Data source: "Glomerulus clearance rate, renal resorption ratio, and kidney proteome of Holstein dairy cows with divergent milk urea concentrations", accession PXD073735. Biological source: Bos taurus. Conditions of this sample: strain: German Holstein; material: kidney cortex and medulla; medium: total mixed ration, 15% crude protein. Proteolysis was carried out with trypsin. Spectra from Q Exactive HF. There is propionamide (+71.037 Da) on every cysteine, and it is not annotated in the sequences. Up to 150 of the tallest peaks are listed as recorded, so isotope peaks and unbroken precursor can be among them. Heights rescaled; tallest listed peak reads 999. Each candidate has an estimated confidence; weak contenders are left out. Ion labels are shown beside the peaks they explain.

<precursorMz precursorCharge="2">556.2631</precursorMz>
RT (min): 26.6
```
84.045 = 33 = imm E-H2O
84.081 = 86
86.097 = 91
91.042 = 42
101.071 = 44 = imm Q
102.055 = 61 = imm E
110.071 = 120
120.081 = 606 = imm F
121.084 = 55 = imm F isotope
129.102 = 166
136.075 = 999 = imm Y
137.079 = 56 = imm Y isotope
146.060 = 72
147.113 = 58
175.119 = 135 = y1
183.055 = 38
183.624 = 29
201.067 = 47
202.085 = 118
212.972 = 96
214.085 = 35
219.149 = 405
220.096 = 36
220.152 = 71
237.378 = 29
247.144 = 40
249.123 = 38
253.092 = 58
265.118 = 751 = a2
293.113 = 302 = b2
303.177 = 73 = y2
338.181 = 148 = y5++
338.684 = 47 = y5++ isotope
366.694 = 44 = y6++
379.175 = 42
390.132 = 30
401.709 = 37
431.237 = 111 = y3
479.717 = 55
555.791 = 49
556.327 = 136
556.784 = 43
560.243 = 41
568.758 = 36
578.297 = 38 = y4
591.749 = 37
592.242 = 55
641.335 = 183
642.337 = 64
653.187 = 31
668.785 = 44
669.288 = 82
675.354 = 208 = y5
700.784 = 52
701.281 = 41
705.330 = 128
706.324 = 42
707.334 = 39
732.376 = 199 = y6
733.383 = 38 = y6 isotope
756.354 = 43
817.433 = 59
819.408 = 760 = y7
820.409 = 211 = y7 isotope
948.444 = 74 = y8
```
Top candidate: YESGPFQQR, firm
Modified residues: none
Error: +2.0 ppm
Share of listed intensity explained: 62%
From protein: dTMP kinase (DTYMK, F1MJB1)